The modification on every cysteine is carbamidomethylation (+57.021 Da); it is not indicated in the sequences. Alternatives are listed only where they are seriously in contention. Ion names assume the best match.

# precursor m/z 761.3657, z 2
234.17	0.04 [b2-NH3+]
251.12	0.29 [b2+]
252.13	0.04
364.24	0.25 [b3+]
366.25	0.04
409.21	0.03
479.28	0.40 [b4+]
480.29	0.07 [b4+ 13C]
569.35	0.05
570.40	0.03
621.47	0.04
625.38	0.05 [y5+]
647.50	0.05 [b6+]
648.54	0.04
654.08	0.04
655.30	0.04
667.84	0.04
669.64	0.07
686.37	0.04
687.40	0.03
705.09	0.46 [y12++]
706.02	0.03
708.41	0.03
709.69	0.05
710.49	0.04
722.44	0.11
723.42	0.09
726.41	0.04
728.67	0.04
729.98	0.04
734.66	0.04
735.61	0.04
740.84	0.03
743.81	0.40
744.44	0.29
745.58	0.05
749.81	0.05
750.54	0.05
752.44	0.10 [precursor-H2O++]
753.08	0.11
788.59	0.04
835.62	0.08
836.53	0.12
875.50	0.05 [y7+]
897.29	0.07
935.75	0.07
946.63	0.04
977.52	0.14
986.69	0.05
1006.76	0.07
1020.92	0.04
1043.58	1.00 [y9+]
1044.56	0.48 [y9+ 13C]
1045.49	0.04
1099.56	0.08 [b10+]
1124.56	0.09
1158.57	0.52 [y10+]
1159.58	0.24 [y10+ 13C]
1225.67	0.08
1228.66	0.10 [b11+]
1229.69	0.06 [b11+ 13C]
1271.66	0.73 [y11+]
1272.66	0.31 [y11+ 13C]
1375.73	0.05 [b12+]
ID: LHLDPASYSDEFK
Probability: 99%
Not ruled out: nothing close
Calculated mass: 1520.7147 Da; Mass error: +1.4 ppm; Explained intensity: 64%; Source protein: Phage repressor (NWMN_1812, A0A0H3K9C9); Residues: 174-186; Order not shown by the fragments: P5-A6, S7-Y8, S9-D10

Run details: This sample is of Staphylococcus aureus subsp. aureus str. Newman origin. Digestion enzyme: trypsin. The fragmentation method was CID. Low-resolution MS/MS; allow 0.5 m/z on fragment masses.